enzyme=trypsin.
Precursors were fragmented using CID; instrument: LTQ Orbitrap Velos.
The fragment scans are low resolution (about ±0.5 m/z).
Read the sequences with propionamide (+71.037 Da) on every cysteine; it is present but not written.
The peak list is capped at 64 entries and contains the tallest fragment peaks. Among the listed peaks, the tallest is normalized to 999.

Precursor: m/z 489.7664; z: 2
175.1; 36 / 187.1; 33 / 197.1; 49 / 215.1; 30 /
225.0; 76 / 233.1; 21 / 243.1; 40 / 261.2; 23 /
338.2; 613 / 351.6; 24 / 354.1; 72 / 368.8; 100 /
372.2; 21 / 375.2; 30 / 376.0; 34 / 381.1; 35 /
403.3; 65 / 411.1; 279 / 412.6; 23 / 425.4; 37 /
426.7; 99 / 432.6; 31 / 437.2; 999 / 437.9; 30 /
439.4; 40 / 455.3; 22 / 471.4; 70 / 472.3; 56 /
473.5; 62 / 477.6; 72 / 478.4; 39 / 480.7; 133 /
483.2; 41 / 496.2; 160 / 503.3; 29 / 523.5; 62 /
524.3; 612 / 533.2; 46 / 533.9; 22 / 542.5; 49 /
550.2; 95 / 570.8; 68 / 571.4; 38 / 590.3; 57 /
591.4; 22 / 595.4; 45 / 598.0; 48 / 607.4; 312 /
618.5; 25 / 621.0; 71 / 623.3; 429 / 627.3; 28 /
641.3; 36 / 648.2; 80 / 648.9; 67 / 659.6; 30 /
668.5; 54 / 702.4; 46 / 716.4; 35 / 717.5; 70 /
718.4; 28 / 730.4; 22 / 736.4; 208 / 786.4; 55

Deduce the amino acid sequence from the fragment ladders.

Given a precursor m/z of 489.7664 and a charge of 2+, the neutral mass equals 977.518 Da.

y ions: C-terminus first, starting mass water plus a proton (19.018):
y1 175.1: +156.1 = R
y2 338.2: +163.1 = Y
y3 437.2: +99.0 = V
y4 550.2: +113.0 = L/I
y5 607.4: +57.2 = G
y6 736.4: +129.0 = E
From the last y ion to the whole peptide (MH+): 242.1 = possibly E + L/I, or K/Q + N (order not shown)

b series | from N-terminus | start H+ (1.007):
b2 243.1: +242.1 = possibly E + L/I, or K/Q + N (order not shown)
b3 372.2: +129.1 = E
b ion 641.3: +269.1 = possibly L/I + R (order not shown)
Taking water and the last b ion from MH+ leaves 319.2 = possibly R + Y (order not shown)

Partial sequence: (242.1 Da)EGLVYR. Mass does not tell L from I, so L stands for either.

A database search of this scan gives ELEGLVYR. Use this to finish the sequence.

The gap of 242.1 is EL, calculated 242.127.
Calculated mass 977.518 Da; observed 977.518 Da.

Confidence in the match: confident
Matched peaks:
y1	175.1
y2	338.2
y3	437.2
y4	550.2
y5	607.4
y6	736.4
y6++	368.8
b2	243.1
b3	372.2
b6	641.3
y5-NH3	590.3
b2-H2O	225.0
b3-H2O	354.1
b4-H2O	411.1
b5-H2O	524.3
b6-H2O	623.3
b7-H2O	786.4
a2	215.1
precursor-H2O++	480.7
y5-NH3 isotope	591.4